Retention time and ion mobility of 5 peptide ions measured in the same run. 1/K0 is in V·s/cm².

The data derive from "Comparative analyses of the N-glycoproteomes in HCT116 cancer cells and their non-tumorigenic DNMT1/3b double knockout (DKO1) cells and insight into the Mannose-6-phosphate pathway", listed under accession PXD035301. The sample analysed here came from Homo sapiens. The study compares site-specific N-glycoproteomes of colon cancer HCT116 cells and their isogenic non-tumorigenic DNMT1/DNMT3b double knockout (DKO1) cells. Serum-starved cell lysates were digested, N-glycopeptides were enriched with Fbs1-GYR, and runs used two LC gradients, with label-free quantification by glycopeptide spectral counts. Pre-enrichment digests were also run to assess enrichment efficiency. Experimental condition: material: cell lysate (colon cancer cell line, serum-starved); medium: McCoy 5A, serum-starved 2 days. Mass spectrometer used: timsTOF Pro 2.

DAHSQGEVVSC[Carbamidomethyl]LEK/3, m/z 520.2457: 17.0 min, 1/K0 0.845
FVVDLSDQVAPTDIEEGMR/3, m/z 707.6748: 42.5 min, 1/K0 0.898
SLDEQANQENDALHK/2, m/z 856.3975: 12.9 min, 1/K0 1.106
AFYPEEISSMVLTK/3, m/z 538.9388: 42.8 min, 1/K0 0.851
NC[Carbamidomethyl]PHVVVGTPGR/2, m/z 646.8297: 12.3 min, 1/K0 0.943